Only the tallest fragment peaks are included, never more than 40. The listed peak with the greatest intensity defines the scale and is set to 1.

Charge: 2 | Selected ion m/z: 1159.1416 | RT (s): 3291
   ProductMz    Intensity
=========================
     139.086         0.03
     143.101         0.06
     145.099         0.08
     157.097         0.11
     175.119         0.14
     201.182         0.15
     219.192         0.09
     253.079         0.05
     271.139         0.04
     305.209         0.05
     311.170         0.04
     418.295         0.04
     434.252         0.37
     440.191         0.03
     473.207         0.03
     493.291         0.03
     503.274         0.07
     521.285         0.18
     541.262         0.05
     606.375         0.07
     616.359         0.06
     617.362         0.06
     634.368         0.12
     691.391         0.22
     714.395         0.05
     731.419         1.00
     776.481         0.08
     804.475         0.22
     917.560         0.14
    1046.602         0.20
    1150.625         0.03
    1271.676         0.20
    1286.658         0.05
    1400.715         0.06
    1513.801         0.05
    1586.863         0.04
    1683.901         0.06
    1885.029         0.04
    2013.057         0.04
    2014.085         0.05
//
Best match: [iTRAQ8plex]-ESLGLLEPLTNDPVNFVR
Probability correct: 99%
Elemental formula: C97[13C]7H169N26[15N]O32
Precursor error: +2.3 ppm
Backbone bonds with an ion: 10 of 17
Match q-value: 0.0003
Marked peaks: 175.119 y1, 311.170 internal PVN, 434.252 b1, 493.291 a2, 503.274 b2-H2O, 521.285 b2, 541.262 internal PLTND, 606.375 a3, 616.359 b3-H2O, 634.368 b3, 691.391 b4, 714.395 y6-NH3, 731.419 y6, 776.481 a5, 804.475 b5, 917.560 b6, 1046.602 b7, 1150.625 precursor-NH3++, 1271.676 y11, 1400.715 y12, 1513.801 y13, 1586.863 b12, 1683.901 b13

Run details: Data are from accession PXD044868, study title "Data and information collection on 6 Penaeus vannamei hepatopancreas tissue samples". organism=Penaeus vannamei. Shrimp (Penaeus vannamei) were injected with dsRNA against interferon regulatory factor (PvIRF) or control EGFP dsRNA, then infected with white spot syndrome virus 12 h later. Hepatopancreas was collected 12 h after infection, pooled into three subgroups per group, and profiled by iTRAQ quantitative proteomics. Sample conditions: material: hepatopancreas; treatment: white spot syndrome virus infection; time: 12 h post infection. Digestion protease: trypsin. Mass spectrometer used: Q Exactive HF.